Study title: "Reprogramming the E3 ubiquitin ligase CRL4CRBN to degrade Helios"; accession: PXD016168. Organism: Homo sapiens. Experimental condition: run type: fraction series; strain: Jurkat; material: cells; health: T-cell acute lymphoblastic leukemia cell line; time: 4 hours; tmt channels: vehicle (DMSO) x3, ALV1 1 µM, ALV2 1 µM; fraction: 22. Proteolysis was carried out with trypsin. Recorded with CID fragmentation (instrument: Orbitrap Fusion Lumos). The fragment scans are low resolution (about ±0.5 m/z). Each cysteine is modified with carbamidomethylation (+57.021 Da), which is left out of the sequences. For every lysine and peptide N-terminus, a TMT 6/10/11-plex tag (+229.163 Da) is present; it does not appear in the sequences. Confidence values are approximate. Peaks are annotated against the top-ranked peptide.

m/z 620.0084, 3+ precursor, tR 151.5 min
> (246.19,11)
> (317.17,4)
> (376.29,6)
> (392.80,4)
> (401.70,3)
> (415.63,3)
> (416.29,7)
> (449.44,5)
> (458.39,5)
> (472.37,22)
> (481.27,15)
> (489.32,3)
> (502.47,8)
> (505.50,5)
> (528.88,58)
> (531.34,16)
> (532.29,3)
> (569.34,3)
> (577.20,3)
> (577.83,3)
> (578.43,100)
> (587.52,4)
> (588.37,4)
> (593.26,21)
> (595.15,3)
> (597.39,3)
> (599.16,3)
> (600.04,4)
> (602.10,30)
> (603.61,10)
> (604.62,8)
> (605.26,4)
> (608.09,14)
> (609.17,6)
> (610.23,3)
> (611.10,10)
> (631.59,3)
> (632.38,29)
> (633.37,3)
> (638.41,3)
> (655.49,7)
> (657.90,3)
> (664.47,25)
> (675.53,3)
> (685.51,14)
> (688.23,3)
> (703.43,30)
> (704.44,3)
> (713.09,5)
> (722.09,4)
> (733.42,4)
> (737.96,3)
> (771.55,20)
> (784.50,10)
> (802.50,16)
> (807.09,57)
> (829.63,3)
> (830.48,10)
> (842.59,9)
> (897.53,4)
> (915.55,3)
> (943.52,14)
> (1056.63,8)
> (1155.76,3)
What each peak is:
246.19 → y2
401.70 → y8 2+
416.29 → y4
458.39 → y9 2+
472.37 → b6 2+
528.88 → b7 2+
531.34 → y5
532.29 → y5 M+1
569.34 → b8-H2O 2+
578.43 → b8 2+
632.38 → y6
633.37 → y6 M+1
664.47 → b10 2+
703.43 → y7
704.44 → y7 M+1
722.09 → b11 2+
771.55 → b12 2+
784.50 → y8-H2O
802.50 → y8
807.09 → b13 2+
830.48 → b5
842.59 → b14 2+
897.53 → y9-H2O
915.55 → y9
943.52 → b6
1056.63 → b7
1155.76 → b8
Assignment: DEQIDILVATDVAAR
ID confidence: 0.99
Modified residues: only the fixed ones
Chemical formula: C77[13C]4H137N20[15N]O28
Error: -0.7 ppm
Explained intensity: 67%
Taxon: Homo sapiens
Precursor neutral mass: 1857.003 Da